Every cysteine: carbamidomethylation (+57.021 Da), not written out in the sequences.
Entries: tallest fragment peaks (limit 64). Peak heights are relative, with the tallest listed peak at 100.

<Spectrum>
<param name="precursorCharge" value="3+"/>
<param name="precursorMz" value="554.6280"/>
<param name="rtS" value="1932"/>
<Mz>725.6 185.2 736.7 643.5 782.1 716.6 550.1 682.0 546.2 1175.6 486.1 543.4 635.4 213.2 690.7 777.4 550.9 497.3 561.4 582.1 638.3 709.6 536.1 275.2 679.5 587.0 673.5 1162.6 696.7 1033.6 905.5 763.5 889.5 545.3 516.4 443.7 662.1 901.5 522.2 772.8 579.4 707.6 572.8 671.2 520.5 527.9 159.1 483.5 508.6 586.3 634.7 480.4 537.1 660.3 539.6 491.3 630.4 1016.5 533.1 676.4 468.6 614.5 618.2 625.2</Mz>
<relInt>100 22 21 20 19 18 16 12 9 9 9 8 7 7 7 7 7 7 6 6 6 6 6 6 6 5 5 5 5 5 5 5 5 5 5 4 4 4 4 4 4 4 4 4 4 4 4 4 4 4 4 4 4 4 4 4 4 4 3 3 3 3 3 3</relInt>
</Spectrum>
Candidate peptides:
#1 VISSIEQKTDGNDKK - confident
Modified residues: none; Molecular formula: C69H120N20O27; Theoretical neutral mass: 1660.8632 Da; Error: -0.6 ppm; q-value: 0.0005; Taxon: Pogona vitticeps; Neutral mass: 1660.862 Da; Stretches of unproven order: S4-I5, G11-D13
Marked peaks:
  275.2 y2
  561.4 y5
  676.4 y6
  777.4 y7
  905.5 y8
  1033.6 y9
  1162.6 y10
  582.1 y10^2
  682.0 y12^2
  725.6 y13^2
  782.1 y14^2
  213.2 b2
  543.4 y5-H2O
  716.6 y13-H2O^2
  185.2 a2

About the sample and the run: This sample is of Pogona vitticeps origin. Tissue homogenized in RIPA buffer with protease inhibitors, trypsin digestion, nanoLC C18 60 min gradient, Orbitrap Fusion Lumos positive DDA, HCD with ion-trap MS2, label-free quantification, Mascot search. The enzyme used for digestion was trypsin. For these measurements the instrument was Orbitrap Fusion Lumos. Expect fragment mass errors of up to 0.5 m/z.